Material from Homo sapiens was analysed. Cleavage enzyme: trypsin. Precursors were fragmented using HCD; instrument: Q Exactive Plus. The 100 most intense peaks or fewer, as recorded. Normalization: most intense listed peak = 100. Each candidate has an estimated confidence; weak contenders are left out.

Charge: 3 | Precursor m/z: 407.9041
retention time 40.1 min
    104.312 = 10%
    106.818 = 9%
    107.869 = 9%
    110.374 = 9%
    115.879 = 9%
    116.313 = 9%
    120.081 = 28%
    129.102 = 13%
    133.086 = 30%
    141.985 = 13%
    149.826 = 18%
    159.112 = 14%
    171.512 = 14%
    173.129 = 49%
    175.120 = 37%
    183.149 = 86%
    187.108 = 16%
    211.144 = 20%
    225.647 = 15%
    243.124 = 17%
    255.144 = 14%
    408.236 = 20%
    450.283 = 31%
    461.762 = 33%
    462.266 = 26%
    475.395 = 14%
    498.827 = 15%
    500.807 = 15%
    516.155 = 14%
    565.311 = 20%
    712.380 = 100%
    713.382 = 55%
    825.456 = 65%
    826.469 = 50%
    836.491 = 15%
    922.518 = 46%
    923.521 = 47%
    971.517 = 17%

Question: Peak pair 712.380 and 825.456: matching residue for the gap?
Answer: The gap comes to 113.076. The residue that fits is leucine or isoleucine (L/I), residue mass 113.084.

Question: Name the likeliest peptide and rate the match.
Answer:
1) VSLPLFDFKR (99%)

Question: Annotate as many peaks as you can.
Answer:
120.081  imm(F)
159.112  a2
175.120  y1
183.149  int. LP-CO
187.108  b2
211.144  int. LP
225.647  y3 2+
450.283  y3
461.762  y7 2+
462.266  y7 2+ M+1
565.311  y4
712.380  y5
713.382  y5 M+1
825.456  y6
922.518  y7
923.521  y7 M+1

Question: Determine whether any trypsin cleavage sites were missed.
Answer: 1, namely after K9.

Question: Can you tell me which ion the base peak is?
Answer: The ion observed at m/z 712.380 is y5. It represents the last 5 residues (FDFKR), charge 1+.

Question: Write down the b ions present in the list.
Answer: b2.

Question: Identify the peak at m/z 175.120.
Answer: The peak at m/z 175.120 is y1: the last residue (R), charge 1+.